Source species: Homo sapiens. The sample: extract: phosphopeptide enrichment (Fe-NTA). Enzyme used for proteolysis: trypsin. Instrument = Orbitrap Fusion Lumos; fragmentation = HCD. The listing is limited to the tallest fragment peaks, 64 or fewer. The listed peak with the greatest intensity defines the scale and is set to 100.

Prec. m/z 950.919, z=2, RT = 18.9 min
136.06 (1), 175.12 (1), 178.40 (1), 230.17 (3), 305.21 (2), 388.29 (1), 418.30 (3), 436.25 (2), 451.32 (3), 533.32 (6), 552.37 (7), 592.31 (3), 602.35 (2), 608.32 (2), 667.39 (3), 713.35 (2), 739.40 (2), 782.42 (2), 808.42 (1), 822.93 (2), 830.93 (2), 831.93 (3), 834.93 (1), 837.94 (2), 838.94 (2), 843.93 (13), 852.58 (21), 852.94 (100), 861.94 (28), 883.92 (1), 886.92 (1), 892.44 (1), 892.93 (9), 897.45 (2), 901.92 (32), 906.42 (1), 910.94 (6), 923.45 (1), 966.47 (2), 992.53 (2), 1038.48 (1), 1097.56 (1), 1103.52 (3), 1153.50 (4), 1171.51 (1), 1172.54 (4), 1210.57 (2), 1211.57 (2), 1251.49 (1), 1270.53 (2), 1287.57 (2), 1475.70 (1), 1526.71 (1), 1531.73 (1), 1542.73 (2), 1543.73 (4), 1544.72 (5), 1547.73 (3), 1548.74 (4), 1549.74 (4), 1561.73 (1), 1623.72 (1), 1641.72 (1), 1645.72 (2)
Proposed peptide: (+304.21)-LDS(+79.97)HS(+79.97)DDDTK(+304.21) (prob. 0.99)
Modifications: a TMTpro tag on the N-terminus, phosphorylation on S3, phosphorylation on S5 and a TMTpro tag on K10
Formula: C60[13C]14H121N15[15N]4O34P2
Monoisotopic mass: 1899.8150 Da
Backbone bonds with an ion: 7 of 9
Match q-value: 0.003
Source protein: Centrosome-associated protein 350 (CEP350, Q5VT06)
Residues: 1803-1812
Taxon: Homo sapiens
Observed mass: 1899.823 Da
Stretches of unproven order: S3-S5
Fragment ions:
305.21	whole tag
418.30	b1
451.32	y1
533.32	b2
552.37	y2
602.35	b3-H3PO4
667.39	y3
739.40	b4-H3PO4
782.42	y4
897.45	y5
901.92	precursor-H3PO4^2+
966.47	y6-H3PO4
1103.52	y7-H3PO4
1251.49	b8-H3PO4
1270.53	y8-H3PO4